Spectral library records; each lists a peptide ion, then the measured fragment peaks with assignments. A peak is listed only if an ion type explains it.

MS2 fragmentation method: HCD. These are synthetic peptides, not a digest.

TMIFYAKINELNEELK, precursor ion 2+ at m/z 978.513
129.102 | 384 = y1-H2O; 147.113 | 217 = y1; 205.101 | 288 = a2; 233.096 | 999 = b2;
260.198 | 294 = y2; 346.179 | 746 = b3; 371.231 | 138 = y3-H2O; 493.250 | 200 = b4;
632.322 | 134 = y5; 656.319 | 124 = b5; 727.356 | 122 = b6; 732.397 | 168 = y12++;
805.932 | 329 = y13++; 862.470 | 186 = y14++; 874.454 | 179 = y7; 950.501 | 128 = b8-H2O;
968.529 | 201 = b8; 969.511 | 481 = precursor-H2O++; 969.991 | 433 = precursor-NH3++; 971.456 | 124 = y8-NH3;
988.501 | 428 = y8; 1083.586 | 152 = y9-H2O; 1101.584 | 586 = y9; 1229.679 | 402 = y10;
1283.696 | 179 = y11-NH3; 1300.716 | 492 = y11; 1463.785 | 529 = y12; 1610.842 | 161 = y13
Confidence: firm, 99%

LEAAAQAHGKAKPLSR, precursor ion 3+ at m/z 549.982
215.139 | 239 = a2; 243.134 | 226 = b2; 314.171 | 57 = b3; 428.769 | 13 = y8++;
445.595 | 14 = y13+++; 469.272 | 86 = y14+++; 472.288 | 51 = y4; 497.301 | 37 = y9++;
512.286 | 30 = y15+++; 532.822 | 40 = y10++; 588.834 | 18 = b12++; 596.850 | 49 = y11++;
632.369 | 158 = y12++; 667.887 | 220 = y13++; 671.424 | 18 = y6; 703.406 | 999 = y14++;
758.923 | 41 = y15-H2O++; 767.928 | 239 = y15++; 856.538 | 32 = y8
Confidence: firm, 99%